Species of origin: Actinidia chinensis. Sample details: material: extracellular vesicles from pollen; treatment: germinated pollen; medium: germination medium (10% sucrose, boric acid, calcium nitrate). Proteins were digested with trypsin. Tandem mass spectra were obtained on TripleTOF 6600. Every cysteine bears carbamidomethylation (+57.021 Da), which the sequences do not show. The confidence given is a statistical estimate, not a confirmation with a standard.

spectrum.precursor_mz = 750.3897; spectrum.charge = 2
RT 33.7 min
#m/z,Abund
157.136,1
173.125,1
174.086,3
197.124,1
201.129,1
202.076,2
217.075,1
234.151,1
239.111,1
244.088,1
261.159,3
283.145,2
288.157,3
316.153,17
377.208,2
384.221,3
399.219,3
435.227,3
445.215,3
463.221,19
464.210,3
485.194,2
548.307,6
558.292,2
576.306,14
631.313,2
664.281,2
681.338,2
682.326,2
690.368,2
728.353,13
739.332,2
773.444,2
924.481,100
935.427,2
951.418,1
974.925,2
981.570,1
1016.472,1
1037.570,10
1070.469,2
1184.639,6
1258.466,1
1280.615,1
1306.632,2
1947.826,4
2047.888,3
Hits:
- SDIFLPVPESGNPK - 0.90
Calculated monoisotopic mass: 1498.7668 Da
Explained intensity: 74%
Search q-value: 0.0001
Protein match: Rho GDP-dissociation inhibitor like (CEY00_Acc20526, A0A2R6Q9V5)
Protein positions: 139-152
Protein's organism: Actinidia chinensis
Stretches of unproven order: S1-I3, P6-V7, E9-K14
Matched peaks: y9 = 924.481; b4 = 463.221; b3 = 316.153; b5 = 576.306; y7 = 728.353; y10 = 1037.570; a5 = 548.307; y11 = 1184.639; a4 = 435.227; a3 = 288.157; b4-H2O = 445.215; b5-H2O = 558.292; y6 = 631.313